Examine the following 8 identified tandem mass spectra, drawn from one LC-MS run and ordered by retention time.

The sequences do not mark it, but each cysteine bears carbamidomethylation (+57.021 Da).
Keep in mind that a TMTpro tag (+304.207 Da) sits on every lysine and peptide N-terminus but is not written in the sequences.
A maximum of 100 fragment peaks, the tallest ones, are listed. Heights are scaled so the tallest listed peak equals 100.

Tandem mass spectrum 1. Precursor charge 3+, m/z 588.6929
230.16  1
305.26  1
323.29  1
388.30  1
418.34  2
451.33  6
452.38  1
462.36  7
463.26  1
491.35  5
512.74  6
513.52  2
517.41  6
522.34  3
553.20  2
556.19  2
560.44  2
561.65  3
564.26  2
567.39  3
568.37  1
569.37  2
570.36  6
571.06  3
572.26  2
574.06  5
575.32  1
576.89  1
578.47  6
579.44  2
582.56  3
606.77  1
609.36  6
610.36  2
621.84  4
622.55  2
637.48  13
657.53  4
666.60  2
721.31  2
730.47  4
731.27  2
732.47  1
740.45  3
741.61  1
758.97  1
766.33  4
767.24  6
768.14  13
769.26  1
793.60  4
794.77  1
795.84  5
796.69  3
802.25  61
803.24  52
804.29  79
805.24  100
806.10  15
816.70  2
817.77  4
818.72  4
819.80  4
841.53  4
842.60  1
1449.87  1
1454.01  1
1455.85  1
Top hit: WKTMSAK [fairly high, 90%]
Peak assignments:
451.33,y1
452.38,y1 13C
462.36,b2^2+
491.35,b1
522.34,y2
578.47,b4^2+
609.36,y3
610.36,y3 13C
621.84,b5^2+
637.48,y6^2+
657.53,b6^2+
740.45,y4
741.61,y4 13C
841.53,y5
842.60,y5 13C

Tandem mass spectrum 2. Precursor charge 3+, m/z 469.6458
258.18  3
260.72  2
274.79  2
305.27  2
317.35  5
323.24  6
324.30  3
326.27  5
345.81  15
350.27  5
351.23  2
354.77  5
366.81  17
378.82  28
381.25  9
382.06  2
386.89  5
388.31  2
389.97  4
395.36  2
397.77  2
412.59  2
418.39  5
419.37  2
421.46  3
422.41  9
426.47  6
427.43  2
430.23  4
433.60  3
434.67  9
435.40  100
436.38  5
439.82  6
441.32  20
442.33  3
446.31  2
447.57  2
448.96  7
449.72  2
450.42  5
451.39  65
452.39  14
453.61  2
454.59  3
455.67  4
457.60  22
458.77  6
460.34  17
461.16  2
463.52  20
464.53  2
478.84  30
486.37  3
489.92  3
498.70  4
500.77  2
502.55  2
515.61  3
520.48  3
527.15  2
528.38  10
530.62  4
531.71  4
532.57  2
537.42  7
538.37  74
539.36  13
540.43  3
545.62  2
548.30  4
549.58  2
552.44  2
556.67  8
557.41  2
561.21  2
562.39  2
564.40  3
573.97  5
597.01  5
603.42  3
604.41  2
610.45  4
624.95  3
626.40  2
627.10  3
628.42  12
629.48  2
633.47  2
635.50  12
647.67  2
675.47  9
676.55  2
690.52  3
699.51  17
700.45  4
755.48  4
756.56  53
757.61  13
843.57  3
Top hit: IPLAGLSK [high, 99%]
Peak assignments:
345.81,y4-18^2+
378.82,b5^2+
381.25,y5-18^2+
418.39,b1
435.40,b6^2+
451.39,y1
452.39,y1 13C
478.84,b7^2+
538.37,y2
539.36,y2 13C
628.42,b3
629.48,b3 13C
699.51,b4
700.45,b4 13C
756.56,b5
757.61,b5 13C

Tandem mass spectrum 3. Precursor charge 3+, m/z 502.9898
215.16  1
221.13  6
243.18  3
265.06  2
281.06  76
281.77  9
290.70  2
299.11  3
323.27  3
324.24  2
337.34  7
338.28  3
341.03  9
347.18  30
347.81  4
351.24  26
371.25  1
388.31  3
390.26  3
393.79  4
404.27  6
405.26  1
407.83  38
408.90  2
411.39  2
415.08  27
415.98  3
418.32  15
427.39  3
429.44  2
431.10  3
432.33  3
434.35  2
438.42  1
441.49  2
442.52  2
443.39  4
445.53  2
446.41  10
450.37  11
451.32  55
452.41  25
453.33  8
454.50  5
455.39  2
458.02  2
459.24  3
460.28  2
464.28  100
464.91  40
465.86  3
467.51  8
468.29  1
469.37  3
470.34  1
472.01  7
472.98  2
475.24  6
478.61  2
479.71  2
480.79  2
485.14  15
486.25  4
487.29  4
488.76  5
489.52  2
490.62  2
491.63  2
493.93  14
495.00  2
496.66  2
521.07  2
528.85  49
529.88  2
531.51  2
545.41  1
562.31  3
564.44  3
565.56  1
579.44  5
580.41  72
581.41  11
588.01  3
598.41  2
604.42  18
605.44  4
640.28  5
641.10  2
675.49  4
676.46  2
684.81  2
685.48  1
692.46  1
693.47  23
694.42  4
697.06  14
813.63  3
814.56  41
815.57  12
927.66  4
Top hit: LWPLIEK [fairly high, 95%]; alternatively LWPLLEK [very low, 5%]
Leucine and isoleucine cannot be told apart here.
Peak assignments, taking the likeliest candidate:
347.18,y3^2+
351.24,b3^2+
407.83,b4^2+
418.32,b1
434.35,y1-17
451.32,y1
464.28,b5^2+
528.85,b6^2+
580.41,y2
581.41,y2 13C
604.42,b2
605.44,b2 13C
675.49,y3-18
676.46,y3-18 13C
693.47,y3
694.42,y3 13C
814.56,b4
815.57,b4 13C
927.66,b5

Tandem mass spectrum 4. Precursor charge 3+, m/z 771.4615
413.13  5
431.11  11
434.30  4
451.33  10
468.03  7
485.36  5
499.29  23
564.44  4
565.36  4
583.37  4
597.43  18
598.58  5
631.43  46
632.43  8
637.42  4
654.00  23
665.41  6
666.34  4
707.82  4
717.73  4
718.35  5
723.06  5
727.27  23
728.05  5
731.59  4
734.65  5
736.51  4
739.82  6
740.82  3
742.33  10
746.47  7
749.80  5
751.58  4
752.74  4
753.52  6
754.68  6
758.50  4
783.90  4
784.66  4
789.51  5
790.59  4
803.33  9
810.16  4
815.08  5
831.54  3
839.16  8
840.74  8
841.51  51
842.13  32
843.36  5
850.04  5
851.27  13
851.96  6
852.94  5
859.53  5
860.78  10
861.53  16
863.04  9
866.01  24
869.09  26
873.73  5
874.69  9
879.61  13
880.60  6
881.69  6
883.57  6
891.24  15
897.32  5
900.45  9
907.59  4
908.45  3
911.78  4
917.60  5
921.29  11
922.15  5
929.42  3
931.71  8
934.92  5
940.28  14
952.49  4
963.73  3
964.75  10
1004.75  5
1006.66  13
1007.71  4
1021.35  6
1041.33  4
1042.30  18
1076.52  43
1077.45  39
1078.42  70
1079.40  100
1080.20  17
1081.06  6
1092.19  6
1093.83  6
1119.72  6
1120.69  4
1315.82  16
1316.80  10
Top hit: EMKPVIFLDVFLPR [high, 99%]
Peak assignments:
434.30,b1
499.29,b3^2+
565.36,b2
597.43,b5^2+
631.43,y5
632.43,y5 13C
654.00,b6^2+
746.47,y6
841.51,b9^2+
859.53,y7
874.69,y12^2+
891.24,b10^2+
940.28,y13^2+
964.75,b11^2+
1006.66,y8
1007.71,y8 13C
1119.72,y9
1120.69,y9 13C
1315.82,y11
1316.80,y11 13C

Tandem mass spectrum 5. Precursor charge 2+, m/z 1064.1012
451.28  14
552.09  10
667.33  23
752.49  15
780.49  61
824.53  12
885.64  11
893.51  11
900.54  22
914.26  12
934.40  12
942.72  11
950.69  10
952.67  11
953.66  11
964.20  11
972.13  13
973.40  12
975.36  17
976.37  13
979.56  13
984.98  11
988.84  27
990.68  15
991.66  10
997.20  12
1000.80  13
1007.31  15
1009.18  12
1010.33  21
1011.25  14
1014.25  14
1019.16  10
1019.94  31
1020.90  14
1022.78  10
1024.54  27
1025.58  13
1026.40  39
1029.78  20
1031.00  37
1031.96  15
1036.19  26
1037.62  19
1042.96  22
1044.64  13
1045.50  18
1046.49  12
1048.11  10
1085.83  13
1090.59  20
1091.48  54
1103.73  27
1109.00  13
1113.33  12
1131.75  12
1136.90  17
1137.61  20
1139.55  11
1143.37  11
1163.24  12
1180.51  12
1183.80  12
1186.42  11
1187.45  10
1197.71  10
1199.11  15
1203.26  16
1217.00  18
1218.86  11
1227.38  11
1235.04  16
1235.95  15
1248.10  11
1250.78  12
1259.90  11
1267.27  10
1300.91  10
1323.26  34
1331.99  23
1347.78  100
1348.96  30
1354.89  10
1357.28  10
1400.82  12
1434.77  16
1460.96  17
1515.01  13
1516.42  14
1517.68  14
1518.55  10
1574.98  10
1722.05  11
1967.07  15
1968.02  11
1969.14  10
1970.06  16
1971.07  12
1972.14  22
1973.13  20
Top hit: TFNLPLLMLGGGGYTIR [high, 99%]
Peak assignments:
667.33,b3
752.49,a4
780.49,b4 or y8
893.51,y9
990.68,b6
991.66,b6 13C
1024.54,y10
1025.58,y10 13C
1103.73,b7
1137.61,y11
1250.78,y12
1347.78,y13
1348.96,y13 13C
1460.96,y14
1574.98,y15
1722.05,y16

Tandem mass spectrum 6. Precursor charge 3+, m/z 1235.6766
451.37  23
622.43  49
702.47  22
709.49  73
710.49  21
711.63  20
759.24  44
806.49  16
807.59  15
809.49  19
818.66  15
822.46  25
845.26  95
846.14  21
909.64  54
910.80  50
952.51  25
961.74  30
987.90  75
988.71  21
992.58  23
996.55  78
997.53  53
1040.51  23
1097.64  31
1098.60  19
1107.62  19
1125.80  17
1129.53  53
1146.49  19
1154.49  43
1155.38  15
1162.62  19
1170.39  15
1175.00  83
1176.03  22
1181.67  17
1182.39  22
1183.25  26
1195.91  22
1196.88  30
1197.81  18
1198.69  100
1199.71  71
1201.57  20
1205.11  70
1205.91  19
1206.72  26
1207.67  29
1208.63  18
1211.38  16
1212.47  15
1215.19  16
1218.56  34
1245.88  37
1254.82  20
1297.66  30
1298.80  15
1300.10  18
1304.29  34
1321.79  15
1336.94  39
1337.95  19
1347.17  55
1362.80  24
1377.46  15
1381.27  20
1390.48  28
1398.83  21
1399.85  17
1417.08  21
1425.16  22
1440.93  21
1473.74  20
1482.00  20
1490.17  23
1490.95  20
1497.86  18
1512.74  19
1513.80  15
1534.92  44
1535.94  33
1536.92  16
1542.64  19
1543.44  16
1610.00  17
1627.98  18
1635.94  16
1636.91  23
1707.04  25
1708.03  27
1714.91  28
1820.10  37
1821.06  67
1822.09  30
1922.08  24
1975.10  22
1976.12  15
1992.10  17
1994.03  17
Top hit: QIFLWDVNTLTALTASNNTVTTSSLSGNK [high, 99%]
Peak assignments:
451.37,y1
622.43,y3
709.49,y4
710.49,y4 13C
806.49,b4
822.46,y5
909.64,y6
987.90,b15-18^2+
992.58,b5
996.55,y7 or b15^2+
1097.64,y8
1098.60,y8 13C
1107.62,b6
1154.49,b18^2+
1181.67,y9-17
1195.91,b19-18^2+
1198.69,y9
1199.71,y9 13C
1205.11,b19^2+
1206.72,b7
1297.66,y10
1298.80,y10 13C
1398.83,y11
1399.85,y11 13C
1497.86,y26-18^2+
1512.74,y12
1513.80,y12 13C
1534.92,b10
1535.94,b10 13C
1542.64,b26^2+
1627.98,b28^2+ or y28-18^2+
1635.94,b11
1636.91,y28^2+
1707.04,b12
1708.03,b12 13C
1820.10,b13
1992.10,b15

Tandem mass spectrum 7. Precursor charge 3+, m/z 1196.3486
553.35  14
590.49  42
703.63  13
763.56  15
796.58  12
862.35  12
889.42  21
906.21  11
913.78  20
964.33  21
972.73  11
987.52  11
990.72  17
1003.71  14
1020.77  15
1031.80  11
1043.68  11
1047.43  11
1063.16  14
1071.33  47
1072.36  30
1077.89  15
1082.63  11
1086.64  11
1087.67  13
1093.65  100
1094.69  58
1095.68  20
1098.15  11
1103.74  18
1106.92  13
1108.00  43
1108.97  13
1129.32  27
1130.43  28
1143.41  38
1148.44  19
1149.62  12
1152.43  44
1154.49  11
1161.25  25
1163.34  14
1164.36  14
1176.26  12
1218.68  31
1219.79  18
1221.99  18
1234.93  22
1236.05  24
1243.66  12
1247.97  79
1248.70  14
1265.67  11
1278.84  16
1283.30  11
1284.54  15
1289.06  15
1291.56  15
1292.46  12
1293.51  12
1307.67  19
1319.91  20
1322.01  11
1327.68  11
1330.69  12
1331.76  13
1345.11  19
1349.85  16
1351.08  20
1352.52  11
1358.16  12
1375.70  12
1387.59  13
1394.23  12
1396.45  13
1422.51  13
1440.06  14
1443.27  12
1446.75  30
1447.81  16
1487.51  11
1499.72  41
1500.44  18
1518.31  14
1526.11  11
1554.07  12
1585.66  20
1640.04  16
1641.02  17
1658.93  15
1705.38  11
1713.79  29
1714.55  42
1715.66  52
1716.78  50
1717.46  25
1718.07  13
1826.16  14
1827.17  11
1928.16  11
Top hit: LGDLWTLDIDTLTWNKPSLSGVAPLPR [high, 99%]
Peak assignments:
553.35,y5
590.49,b3
763.56,y12^2+
796.58,y8
913.78,y14^2+
964.33,y15^2+
990.72,b6
1020.77,y16^2+
1031.80,b15^2+
1071.33,y17^2+
1093.65,y11
1094.69,y11 13C
1103.74,b7
1218.68,b8
1219.79,b8 13C
1247.97,b16^2+
1331.76,b9
1349.85,y22^2+
1396.45,b19^2+
1440.06,b20^2+
1443.27,y23^2+
1446.75,b10
1447.81,b10 13C
1499.72,y24^2+
1518.31,b22^2+
1585.66,y26^2+
1640.04,y13
1641.02,y13 13C
1826.16,y14
1827.17,y14 13C

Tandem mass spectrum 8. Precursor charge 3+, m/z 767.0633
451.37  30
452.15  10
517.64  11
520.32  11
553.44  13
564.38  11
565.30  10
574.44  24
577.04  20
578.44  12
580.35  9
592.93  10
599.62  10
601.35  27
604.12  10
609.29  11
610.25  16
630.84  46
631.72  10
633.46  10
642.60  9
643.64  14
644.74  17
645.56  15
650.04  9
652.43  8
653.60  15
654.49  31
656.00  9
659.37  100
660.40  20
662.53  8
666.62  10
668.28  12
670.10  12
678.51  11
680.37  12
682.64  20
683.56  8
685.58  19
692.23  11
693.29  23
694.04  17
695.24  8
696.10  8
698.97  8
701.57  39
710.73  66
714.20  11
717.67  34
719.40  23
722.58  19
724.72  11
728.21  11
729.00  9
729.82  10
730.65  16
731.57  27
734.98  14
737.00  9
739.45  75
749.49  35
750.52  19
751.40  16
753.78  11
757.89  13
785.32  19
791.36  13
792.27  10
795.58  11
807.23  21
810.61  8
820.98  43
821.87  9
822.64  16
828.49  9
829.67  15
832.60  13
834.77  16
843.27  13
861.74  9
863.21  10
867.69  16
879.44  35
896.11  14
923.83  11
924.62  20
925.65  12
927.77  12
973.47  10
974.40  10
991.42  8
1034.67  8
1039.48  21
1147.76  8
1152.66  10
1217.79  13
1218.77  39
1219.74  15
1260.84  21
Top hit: LMGILSDLLCGYPEGGGSR [fairly high, 90%]
Peak assignments:
520.32,y10^2+
577.04,y11^2+
578.44,a3
630.84,b9^2+
633.46,y12^2+
659.37,y7
660.40,y7 13C
710.73,b10^2+
719.40,b4
739.45,b11^2+
820.98,b12^2+
832.60,b5
879.44,y9
1034.67,b7
1039.48,y10
1147.76,b8
1260.84,b9

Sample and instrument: Biological source: Homo sapiens. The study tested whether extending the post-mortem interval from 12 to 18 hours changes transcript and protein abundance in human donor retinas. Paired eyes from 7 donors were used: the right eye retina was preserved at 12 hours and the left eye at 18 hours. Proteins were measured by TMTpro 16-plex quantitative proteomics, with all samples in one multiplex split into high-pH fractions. Digestion enzyme: trypsin. Fragmentation by CID; spectra measured on Orbitrap Eclipse. Fragment m/z values are accurate only to about 0.5.